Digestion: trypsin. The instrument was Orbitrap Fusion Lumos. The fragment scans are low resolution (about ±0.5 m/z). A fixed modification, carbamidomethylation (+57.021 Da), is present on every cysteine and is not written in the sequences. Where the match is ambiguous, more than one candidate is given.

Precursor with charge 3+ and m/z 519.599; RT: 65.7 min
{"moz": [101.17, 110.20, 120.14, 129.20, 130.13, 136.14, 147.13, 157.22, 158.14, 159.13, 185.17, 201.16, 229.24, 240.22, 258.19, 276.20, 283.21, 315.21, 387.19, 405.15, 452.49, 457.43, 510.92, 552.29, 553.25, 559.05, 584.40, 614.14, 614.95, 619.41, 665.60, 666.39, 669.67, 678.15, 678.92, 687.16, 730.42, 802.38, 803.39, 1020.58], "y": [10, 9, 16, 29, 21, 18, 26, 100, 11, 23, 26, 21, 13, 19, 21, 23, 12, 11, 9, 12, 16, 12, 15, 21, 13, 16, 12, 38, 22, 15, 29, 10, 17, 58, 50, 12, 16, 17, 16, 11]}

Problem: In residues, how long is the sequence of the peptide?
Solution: 12 residues long.

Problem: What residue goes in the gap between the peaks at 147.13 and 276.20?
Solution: The peaks are 129.07 apart, matching glutamate (E) with residue mass 129.04.

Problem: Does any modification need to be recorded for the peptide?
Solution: No, nothing to report.

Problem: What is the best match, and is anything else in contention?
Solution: ALQQWQHLFEEK - 99%

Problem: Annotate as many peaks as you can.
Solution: immonium H 110.20 | immonium F 120.14 | y1-H2O+ 129.20 | y1+ 147.13 | a2+ 157.22 | immonium W 159.13 | b2+ 185.17 | y2-H2O+ 258.19 | y2+ 276.20 | y3-H2O+ 387.19 | y3+ 405.15 | y4+ 552.29 | y8++ 559.05 | y10-H2O++ 678.15 | y10++ 687.16 | y6+ 802.38